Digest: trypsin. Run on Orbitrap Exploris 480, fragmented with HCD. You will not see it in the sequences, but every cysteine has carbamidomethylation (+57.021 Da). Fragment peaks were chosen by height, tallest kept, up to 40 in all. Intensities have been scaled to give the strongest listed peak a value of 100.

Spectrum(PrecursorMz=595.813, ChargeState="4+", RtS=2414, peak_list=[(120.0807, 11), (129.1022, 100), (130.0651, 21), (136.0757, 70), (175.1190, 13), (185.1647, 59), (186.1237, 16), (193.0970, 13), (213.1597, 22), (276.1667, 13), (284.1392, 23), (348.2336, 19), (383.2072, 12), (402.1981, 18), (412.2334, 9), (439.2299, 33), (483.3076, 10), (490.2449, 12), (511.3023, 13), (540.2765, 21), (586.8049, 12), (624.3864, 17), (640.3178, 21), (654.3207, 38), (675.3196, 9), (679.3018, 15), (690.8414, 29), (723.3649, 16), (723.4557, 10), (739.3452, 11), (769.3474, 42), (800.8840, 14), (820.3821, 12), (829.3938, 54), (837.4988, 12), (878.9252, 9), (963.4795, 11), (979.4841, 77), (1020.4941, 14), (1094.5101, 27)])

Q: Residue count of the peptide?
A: Residues: 21.

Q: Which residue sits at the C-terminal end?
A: R, that is, arginine.

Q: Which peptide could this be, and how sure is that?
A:
1. LVKPWVGGYTGKDPLDNTYTR | 0.99

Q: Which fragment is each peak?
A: imm(Y) = 136.0757, y_1 = 175.1190, a_2 = 185.1647, int. GK = 186.1237, b_2 = 213.1597, y_2 = 276.1667, int. PW = 284.1392, int. PWV = 383.2072, int. TGKD = 402.1981, int. KPW = 412.2334, y_3 = 439.2299, y_8++ = 490.2449, int. VKPW = 511.3023, y_4 = 540.2765, b_5 = 624.3864, y_11++ = 640.3178, y_5 = 654.3207, y_12++ = 690.8414, y_19+++ = 723.3649, b_6 = 723.4557, y_6 = 769.3474, y_14++ = 800.8840, y_15-H2O++ = 820.3821, y_15++ = 829.3938, b_8 = 837.4988, y_16++ = 878.9252, y_8 = 979.4841, y_18++ = 1020.4941, y_9 = 1094.5101

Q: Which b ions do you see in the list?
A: b2, b5, b6 and b8.